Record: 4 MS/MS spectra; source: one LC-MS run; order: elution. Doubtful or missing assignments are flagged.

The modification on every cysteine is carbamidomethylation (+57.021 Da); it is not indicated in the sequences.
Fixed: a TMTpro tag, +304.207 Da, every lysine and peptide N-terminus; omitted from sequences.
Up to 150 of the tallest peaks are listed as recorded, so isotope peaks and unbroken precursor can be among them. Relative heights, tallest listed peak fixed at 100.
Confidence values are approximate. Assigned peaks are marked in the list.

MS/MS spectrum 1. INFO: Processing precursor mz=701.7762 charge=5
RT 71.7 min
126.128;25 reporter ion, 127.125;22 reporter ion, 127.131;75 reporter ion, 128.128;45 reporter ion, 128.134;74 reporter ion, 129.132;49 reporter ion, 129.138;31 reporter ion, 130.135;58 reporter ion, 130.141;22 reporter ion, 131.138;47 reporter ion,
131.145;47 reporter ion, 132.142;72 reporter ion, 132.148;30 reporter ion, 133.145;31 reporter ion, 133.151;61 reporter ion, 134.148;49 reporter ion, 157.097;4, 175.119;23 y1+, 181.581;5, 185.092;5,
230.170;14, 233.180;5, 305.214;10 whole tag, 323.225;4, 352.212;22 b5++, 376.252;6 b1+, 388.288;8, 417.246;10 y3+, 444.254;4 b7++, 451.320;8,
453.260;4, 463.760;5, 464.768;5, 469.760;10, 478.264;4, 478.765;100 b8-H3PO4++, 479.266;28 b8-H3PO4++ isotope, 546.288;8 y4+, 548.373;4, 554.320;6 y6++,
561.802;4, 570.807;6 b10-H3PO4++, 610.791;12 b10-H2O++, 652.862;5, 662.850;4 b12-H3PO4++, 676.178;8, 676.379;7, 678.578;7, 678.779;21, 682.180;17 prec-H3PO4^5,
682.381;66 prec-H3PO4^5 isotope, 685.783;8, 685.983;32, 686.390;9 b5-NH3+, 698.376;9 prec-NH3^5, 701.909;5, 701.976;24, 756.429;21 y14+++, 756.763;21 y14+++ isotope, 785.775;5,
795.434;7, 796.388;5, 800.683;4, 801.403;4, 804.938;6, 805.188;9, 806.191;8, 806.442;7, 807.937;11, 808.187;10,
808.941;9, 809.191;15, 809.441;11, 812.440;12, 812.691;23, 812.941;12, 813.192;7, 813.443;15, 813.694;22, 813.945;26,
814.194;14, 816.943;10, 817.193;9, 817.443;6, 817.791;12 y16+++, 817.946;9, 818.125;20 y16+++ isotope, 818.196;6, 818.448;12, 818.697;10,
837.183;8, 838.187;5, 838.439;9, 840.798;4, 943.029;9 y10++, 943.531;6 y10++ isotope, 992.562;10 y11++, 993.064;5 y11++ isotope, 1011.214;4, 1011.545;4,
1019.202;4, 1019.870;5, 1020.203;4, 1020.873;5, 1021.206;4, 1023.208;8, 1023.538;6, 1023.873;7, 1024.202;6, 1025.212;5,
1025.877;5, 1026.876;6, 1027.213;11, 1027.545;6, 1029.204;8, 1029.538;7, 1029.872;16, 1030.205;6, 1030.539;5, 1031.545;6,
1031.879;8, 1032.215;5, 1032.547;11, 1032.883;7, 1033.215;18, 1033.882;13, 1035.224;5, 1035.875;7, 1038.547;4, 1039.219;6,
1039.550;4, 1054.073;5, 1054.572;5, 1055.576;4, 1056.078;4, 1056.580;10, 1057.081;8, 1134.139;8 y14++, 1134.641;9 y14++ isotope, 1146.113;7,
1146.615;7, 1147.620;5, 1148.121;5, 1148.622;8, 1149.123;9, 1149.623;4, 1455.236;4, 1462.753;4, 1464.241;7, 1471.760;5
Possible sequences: {"AGGGRPSS(+79.97)PSPSVVSEKEKEELER": 0.95}
PTMs: phosphorylation on S8 | Calculated mass: 3503.8443 Da | Stretches of unproven order: G2-R5, P6-S7, P9-S10, P11-V13, S15-E18, K19-E20, L22-E23

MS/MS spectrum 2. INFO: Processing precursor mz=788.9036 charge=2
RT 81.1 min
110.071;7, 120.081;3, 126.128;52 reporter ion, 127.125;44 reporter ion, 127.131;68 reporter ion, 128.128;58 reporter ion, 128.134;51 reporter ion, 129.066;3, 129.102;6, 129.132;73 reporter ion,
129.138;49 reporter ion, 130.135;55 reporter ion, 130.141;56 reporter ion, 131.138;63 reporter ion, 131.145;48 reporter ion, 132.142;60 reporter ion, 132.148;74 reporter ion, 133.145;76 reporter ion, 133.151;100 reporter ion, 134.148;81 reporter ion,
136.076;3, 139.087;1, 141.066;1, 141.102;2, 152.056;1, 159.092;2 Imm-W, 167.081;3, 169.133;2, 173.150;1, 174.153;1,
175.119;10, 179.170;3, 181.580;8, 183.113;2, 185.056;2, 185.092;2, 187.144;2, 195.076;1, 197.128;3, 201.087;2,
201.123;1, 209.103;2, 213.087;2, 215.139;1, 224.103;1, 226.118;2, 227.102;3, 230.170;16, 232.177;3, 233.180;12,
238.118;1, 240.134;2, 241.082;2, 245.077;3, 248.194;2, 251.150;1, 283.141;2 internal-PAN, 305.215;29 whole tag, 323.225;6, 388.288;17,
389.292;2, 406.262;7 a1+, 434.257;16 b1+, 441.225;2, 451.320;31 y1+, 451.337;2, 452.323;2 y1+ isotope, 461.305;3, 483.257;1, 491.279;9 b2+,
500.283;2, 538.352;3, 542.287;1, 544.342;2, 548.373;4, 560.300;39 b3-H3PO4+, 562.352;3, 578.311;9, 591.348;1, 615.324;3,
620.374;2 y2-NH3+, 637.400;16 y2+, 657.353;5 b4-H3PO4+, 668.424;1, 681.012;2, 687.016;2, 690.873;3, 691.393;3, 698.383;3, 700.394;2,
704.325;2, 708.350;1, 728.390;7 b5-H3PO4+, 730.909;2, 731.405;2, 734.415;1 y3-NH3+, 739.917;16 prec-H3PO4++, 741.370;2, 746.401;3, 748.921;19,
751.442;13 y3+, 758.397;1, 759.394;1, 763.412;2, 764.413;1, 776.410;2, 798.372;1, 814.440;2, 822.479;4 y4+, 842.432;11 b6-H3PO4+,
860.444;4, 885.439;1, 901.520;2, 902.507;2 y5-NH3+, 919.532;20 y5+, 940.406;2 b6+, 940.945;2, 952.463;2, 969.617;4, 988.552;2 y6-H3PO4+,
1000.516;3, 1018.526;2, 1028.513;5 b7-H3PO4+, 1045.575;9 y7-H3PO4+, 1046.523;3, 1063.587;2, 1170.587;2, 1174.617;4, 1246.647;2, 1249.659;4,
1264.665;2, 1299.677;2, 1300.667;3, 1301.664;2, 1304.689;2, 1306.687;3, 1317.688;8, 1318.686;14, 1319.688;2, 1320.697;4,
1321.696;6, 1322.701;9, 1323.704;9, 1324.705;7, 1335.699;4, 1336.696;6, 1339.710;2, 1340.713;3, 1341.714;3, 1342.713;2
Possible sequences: {"EGS(+79.97)PANWK": 0.99}
PTMs: phosphorylation on S3 | Calculated mass: 1575.7944 Da | Stretches of unproven order: none

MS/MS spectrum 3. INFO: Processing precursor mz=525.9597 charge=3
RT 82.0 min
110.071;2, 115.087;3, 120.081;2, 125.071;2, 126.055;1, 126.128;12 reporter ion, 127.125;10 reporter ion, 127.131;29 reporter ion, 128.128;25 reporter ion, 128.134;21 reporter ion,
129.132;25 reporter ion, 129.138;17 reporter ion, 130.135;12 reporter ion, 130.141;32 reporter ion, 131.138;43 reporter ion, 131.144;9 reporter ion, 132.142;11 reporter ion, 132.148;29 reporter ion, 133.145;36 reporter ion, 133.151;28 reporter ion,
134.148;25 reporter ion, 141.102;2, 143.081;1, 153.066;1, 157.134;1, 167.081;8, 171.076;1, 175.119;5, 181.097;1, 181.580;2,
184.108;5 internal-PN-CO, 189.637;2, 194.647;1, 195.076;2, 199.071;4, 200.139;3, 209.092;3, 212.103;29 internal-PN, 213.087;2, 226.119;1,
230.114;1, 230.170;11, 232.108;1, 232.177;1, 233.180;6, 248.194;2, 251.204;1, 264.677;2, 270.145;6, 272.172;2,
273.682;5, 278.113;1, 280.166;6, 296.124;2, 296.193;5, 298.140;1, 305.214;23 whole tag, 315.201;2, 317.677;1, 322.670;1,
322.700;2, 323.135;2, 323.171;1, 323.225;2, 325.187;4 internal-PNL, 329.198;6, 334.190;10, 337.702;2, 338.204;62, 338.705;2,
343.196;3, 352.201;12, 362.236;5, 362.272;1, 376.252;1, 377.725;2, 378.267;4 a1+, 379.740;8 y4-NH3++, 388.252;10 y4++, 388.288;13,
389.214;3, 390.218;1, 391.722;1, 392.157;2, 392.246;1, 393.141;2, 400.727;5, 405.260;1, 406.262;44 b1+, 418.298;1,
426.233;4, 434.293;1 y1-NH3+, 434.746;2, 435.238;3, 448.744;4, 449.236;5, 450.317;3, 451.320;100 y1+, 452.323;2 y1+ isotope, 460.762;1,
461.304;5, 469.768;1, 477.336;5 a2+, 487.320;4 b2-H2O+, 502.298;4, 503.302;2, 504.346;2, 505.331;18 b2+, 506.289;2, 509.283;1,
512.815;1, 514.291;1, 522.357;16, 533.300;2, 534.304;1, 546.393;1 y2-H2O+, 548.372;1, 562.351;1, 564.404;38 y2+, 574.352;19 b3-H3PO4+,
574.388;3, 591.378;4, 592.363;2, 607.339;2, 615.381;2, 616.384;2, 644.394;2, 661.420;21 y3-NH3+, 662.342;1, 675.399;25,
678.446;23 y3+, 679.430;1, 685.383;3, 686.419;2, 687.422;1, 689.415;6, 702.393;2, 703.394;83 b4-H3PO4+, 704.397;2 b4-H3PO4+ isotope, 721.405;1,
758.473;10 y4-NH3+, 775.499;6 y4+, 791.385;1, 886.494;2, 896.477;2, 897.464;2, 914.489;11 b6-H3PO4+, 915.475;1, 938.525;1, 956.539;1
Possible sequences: {"TVS(+79.97)EPNLK": 0.99}
PTMs: phosphorylation on S3 | Calculated mass: 1574.8566 Da | Stretches of unproven order: S3-E4

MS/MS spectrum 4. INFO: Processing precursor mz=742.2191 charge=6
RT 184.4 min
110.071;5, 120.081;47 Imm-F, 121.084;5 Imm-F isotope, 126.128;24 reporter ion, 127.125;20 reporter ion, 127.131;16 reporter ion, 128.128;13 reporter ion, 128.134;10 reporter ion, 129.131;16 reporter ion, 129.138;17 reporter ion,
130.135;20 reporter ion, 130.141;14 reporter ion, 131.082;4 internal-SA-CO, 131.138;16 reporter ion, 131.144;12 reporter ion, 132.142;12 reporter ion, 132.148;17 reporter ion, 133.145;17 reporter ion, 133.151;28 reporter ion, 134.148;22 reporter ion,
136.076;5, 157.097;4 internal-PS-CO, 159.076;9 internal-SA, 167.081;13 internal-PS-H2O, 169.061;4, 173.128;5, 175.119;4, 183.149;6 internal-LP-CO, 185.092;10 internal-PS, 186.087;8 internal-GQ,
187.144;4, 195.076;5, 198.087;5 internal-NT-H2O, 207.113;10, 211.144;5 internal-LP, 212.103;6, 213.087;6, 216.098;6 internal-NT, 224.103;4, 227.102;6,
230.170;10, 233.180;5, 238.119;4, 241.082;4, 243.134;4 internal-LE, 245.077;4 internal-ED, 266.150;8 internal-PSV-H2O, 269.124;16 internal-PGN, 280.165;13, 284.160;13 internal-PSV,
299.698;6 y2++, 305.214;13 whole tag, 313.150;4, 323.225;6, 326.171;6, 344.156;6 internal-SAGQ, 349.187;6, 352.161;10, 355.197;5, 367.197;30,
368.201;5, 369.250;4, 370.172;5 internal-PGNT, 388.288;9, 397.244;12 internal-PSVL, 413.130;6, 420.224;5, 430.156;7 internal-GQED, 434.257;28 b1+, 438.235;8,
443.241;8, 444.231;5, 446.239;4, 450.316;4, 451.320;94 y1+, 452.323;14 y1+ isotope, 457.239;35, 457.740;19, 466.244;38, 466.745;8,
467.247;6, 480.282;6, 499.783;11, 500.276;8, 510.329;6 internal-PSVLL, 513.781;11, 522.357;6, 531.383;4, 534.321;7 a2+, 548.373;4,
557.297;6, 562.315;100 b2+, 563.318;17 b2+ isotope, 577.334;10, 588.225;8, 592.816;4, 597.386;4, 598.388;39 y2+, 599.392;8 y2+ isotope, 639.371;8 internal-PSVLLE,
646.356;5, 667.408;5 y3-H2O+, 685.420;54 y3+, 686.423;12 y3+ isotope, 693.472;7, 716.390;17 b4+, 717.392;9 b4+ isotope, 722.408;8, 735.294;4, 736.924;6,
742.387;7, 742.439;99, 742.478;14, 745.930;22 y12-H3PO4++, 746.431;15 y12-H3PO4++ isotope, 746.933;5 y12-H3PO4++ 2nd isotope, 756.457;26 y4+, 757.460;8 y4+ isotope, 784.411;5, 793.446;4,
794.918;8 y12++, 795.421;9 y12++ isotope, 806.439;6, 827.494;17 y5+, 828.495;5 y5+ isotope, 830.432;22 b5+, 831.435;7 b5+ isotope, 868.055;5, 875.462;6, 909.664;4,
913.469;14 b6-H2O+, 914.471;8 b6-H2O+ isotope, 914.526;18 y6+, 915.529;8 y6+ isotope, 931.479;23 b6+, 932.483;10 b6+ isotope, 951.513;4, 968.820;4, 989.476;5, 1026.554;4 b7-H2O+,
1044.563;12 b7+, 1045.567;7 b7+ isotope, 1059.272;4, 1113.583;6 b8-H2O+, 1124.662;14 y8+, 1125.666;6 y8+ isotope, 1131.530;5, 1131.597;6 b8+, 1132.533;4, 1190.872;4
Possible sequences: {"EQPGNTISAGQEDFPSVLLETAASLPSLS(+79.97)PLSAASFK": 0.70, "EQPGNTISAGQEDFPSVLLETAASLPS(+79.97)LSPLSAASFK": 0.15}
The site of the modification is ambiguous.

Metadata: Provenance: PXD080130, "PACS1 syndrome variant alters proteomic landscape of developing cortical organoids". The sample was prepared from Homo sapiens. Recorded for this sample: material: cortical organoids. Peptides were generated by digestion with trypsin. For these measurements the instrument was Orbitrap Fusion Lumos and fragmentation was done by HCD.